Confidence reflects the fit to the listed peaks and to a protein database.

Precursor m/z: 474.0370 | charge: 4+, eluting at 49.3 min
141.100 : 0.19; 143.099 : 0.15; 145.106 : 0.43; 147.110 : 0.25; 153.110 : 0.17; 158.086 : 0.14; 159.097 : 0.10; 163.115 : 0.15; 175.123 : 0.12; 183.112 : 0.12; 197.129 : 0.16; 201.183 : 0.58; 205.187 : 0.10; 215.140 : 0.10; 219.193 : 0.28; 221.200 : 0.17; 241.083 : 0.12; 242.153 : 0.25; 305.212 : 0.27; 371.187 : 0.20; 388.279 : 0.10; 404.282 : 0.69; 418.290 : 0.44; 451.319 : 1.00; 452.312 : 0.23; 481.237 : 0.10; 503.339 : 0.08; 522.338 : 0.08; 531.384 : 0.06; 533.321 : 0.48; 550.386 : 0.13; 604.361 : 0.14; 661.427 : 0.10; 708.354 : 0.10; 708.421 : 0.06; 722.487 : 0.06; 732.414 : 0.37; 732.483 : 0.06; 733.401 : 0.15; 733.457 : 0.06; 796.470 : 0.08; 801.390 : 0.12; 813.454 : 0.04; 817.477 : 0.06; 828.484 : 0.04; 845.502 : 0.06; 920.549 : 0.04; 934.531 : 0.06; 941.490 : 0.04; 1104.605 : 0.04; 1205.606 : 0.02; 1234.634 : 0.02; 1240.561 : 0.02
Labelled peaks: [(451.32, "y_1+ +K[iTRAQ8plex]"), (550.39, "y_2+ +V"), (404.28, "b_1+ +[iTRAQ8plex]-V"), (533.32, "b_2+ +E"), (604.36, "b_3+ +A"), (732.41, "b_4+ +Q"), (845.50, "b_5+ +L"), (661.43, "y_3-NH3+"), (828.48, "b_5-NH3+"), (305.21, "cleaved tag")]
What it could be: {"[iTRAQ8plex]-VEAQLQELQVK[iTRAQ8plex]": 0.99}
PTMs: an iTRAQ 8-plex tag on the N-terminus and an iTRAQ 8-plex tag on K11
Elemental formula: C70[13C]14H145N21[15N]2O25
Theoretical neutral mass: 1892.1192 Da
Mass error: -0.2 ppm
Matched intensity: 36%
Bond coverage: 7 of 10
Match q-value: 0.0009

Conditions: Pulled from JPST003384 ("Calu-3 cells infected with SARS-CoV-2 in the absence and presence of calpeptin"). Sampled organism(s): Homo sapiens. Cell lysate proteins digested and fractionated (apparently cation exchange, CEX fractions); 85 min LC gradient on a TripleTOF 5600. Sample details: strain: Calu-3; material: cells. Proteins were digested with trypsin. Run on TripleTOF 5600.